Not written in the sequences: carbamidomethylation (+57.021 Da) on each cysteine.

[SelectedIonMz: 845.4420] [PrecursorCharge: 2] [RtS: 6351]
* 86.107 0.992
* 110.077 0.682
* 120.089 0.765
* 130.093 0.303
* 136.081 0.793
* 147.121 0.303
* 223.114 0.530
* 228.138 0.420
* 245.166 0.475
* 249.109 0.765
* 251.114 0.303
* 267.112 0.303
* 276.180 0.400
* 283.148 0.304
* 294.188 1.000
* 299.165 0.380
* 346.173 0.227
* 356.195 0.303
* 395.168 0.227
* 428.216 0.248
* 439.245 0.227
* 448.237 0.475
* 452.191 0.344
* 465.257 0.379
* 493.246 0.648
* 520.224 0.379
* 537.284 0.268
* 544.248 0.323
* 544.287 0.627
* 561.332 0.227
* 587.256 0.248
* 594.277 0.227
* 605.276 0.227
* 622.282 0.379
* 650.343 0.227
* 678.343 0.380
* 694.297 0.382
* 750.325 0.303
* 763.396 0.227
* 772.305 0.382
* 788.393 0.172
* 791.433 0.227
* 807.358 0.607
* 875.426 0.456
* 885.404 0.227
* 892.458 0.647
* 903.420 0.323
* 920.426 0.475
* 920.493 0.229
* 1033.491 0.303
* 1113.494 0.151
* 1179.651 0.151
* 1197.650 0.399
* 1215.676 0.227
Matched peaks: 228.138 (b2), 294.188 (y2), 299.165 (int QGL), 356.195 (b3), 395.168 (b7-H2O++), 428.216 (int EQGL), 452.191 (int HEQG), 465.257 (a4), 493.246 (b4), 544.287 (y4), 605.276 (b5-NH3), 622.282 (b5), 750.325 (b6), 763.396 (b13-H2O++), 807.358 (b7), 892.458 (a8), 903.420 (b8-NH3), 920.426 (b8), 1179.651 (y10-H2O), 1197.650 (y10), 1215.676 (b11-H2O)
Candidate: LNQHEQGLLISYFK - near certain, 99%
Modified residues: none
Molecular formula: C78H120N20O22
Calculated mass: 1688.8886 Da
Precursor mass error: -11.3 ppm
Matched intensity: 40%
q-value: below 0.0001
Precursor neutral mass: 1688.869 Da
Order taken from the database: L1-N2, S11-Y12, F13-K14

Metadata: Conditions of this sample: organism: Helicobacter pylori. Digestion was done with trypsin.